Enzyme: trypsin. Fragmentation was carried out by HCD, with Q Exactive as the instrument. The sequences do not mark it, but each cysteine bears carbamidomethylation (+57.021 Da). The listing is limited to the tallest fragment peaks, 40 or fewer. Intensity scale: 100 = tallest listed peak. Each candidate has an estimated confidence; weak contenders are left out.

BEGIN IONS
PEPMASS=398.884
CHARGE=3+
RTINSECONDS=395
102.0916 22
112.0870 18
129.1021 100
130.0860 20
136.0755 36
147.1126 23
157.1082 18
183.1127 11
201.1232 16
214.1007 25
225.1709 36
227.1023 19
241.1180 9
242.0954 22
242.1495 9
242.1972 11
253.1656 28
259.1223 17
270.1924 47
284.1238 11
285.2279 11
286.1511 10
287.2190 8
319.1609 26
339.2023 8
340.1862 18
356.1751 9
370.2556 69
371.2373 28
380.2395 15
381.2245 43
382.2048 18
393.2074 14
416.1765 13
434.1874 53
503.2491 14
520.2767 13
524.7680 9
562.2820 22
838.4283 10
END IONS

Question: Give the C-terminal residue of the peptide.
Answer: The residue is lysine (K).

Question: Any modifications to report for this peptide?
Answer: Yes, the peptide bears deamidation on N7.

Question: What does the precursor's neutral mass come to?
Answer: Using (m/z − 1.00728) × 3, the mass is 1193.630 Da.

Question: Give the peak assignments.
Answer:
m/z 129.1021: y1-18
m/z 434.1874: y4
m/z 136.0755: immonium Y
m/z 319.1609: y3
m/z 147.1126: y1
m/z 562.2820: y5
m/z 130.0860: y1-17
m/z 340.1862: b3-17
m/z 393.2074: precursor-17^3
m/z 503.2491: b4-17
m/z 416.1765: y4-18
m/z 520.2767: b4
m/z 838.4283: y7
m/z 524.7680: b9^2
m/z 241.1180: b2-17
m/z 339.2023: b3-18

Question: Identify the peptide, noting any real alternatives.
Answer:
  KEVYIKN[+0.9840]GDK (0.99)

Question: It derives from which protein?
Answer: Complement factor B (CFB, P00751), residues 643 to 652.

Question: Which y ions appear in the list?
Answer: y1, y3, y4, y5 and y7.

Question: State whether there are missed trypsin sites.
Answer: Total missed: 2 (after K1 and K6).